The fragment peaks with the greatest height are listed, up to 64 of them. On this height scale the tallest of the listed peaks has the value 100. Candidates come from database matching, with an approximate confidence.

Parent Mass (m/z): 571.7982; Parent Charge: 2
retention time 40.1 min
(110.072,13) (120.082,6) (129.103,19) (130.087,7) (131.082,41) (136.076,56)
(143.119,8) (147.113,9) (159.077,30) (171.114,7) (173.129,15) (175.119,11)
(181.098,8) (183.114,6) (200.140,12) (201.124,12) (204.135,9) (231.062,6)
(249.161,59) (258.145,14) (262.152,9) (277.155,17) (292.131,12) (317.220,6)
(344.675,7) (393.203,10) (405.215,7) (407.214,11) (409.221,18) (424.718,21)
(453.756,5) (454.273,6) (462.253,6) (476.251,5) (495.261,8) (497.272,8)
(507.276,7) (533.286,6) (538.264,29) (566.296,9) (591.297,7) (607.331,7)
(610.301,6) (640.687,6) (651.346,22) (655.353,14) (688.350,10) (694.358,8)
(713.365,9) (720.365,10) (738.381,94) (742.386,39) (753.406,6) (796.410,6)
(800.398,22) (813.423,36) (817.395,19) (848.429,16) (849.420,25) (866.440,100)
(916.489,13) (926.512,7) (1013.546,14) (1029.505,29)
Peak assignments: 175.119 -> y1+, 262.152 -> y2+, 409.221 -> y3+, 538.264 -> y4+, 651.346 -> y5+, 738.381 -> y6+, 866.440 -> y7+, 1029.505 -> y8+, 277.155 -> b2+, 405.215 -> b3+, 720.365 -> y6-H2O+, 848.429 -> y7-H2O+, 849.420 -> y7-NH3+, 424.718 -> y7-H2O++, 249.161 -> a2+, 173.129 -> int(SI-CO), 183.114 -> int(SI-H2O), 201.124 -> int(SI), 292.131 -> int(YQ), 120.082 -> imm(F), 136.076 -> imm(Y)
Sequence: IYQSIEFSR
Match confidence: 99%
Runners-up: -
Calculated mass: 1141.5768 Da; Species: Homo sapiens; Order not shown by the fragments: none

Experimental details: This one is from Homo sapiens. Ions fragmented via HCD.